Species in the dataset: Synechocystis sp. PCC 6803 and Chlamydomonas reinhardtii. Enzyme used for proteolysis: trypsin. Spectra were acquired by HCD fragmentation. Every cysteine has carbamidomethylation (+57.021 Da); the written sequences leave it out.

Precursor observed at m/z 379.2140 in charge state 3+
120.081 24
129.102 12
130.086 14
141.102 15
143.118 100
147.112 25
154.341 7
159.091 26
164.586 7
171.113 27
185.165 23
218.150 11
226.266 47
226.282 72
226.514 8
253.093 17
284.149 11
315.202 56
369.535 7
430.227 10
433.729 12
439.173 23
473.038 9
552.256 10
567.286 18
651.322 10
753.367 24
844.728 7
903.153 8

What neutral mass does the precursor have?
1134.620 Da; that is (m/z − 1.00728) times 3.

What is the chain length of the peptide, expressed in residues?
Residue count: 10.

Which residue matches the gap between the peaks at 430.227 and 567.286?
That is a gap of 137.059, so it matches histidine (H) (residue mass 137.059).

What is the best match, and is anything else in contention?
GLVLWHDPAK
P(correct): 0.99

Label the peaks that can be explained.
129.102 is y1-H2O; 130.086 is y1-NH3; 143.118 is a2; 147.112 is y1; 159.091 is W immonium; 171.113 is b2; 218.150 is y2; 253.093 is int. HD; 284.149 is y5^2+; 315.202 is y3; 430.227 is y4; 433.729 is y7^2+; 439.173 is int. WHD; 552.256 is int. LWHD; 567.286 is y5; 753.367 is y6